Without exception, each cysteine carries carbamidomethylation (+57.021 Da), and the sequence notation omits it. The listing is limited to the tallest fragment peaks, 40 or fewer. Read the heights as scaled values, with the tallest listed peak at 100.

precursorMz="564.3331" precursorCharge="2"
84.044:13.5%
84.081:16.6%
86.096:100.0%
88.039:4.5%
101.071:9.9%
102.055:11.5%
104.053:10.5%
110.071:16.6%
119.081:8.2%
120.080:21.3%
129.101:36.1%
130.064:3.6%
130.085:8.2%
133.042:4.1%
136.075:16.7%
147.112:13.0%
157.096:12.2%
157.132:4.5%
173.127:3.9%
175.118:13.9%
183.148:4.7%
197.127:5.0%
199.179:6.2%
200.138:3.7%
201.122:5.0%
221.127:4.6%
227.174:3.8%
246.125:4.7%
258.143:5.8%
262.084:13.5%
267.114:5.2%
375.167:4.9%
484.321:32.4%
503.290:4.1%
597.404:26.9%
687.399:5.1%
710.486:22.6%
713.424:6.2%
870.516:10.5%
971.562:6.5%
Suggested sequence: GVTCILPVLR
Probability correct: 99%
Chemical formula: C50H90N14O13S
Monoisotopic mass: 1126.6533 Da
Mass error: -1.4 ppm
Bond coverage: 6 of 9
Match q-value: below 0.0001
Species: Sparus aurata
Observed mass: 1126.652 Da
Residues the ladder does not order: G1-V2, P7-L9
Annotated peaks:
86.096  imm(L/I)
129.101  a2
484.321  y4
597.404  y5
710.486  y6
175.118  y1
262.084  int(TC)
157.096  b2
870.516  y7
971.562  y8
199.179  int(IL-CO)
258.143  b3
197.127  int(PV)
201.122  int(VT)
375.167  int(TCI)
133.042  imm(C(cam))
173.127  int(VT-CO)
227.174  int(IL)

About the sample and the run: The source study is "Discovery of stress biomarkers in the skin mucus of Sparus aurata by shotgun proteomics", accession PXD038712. Sample species: Sparus aurata. Experimental condition: material: skin mucus; treatment: hypoxia. Digest: trypsin. Acquisition was done on Q Exactive.